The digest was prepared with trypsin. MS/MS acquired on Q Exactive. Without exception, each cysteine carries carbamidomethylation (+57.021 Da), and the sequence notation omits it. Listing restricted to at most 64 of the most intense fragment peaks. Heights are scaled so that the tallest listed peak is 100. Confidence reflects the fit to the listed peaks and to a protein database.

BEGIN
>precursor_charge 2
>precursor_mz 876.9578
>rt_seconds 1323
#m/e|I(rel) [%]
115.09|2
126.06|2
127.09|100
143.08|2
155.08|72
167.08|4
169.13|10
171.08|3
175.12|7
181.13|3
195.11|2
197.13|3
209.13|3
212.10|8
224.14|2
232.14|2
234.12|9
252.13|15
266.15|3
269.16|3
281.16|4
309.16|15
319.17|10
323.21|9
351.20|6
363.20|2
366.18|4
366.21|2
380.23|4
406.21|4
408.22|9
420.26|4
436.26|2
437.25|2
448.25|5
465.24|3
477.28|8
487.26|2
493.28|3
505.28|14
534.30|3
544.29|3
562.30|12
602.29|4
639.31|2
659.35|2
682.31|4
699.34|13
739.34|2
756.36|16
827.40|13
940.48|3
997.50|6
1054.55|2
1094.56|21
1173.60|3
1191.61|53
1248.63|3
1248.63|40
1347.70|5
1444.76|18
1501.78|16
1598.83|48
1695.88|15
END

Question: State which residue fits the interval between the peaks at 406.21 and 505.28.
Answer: It works out to 99.07, which fits valine (V) (residue mass 99.07).

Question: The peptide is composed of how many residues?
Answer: Length: 20 residues.

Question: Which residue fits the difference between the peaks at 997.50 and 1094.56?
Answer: The step is 97.06; proline (P) has residue mass 97.05 and matches it.

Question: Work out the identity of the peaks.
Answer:
175.12  y1 +R
232.14  y2 +G
319.17  y3 +S
602.29  y6 +PGE
699.34  y7 +P
756.36  y8 +G
827.40  y9 +A
940.48  y10 +L
997.50  y11 +G
1094.56  y12 +P
1191.61  y13 +P
1248.63  y14 +G
1347.70  y15 +V
1444.76  y16 +P
1501.78  y17 +G
1598.83  y18 +P
1695.88  y19 +P
155.08  b2 +GP
252.13  b3 +P
309.16  b4 +G
406.21  b5 +P
505.28  b6 +V
562.30  b7 +G
659.35  b8 +P
682.31  y7-NH3
739.34  y8-NH3
1173.60  y13-H2O
234.12  b3-H2O
487.26  b6-H2O
544.29  b7-H2O
127.09  a2
224.14  a3
281.16  a4
477.28  a6
534.30  a7
169.13  internal PV-CO
195.11  internal PP
197.13  internal PV
351.20  internal PGPV
408.22  internal PGPVG
436.26  internal PPGLA
448.25  internal PPGPV
493.28  internal PPGLAG

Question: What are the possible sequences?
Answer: GPPGPVGPPGLAGPPGESGR (0.99)

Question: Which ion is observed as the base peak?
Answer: Peak at m/z 127.09, assigned a2: the first 2 residues (GP), charge 1+, minus CO.

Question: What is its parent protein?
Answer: Collagen type I alpha 1 chain (COL1A1, A0A9L0RB71), residues 986 to 1005.

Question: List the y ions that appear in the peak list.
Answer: y1, y2, y3, y6, y7, y8, y9, y10, y11, y12, y13, y14, y15, y16, y17, y18 and y19.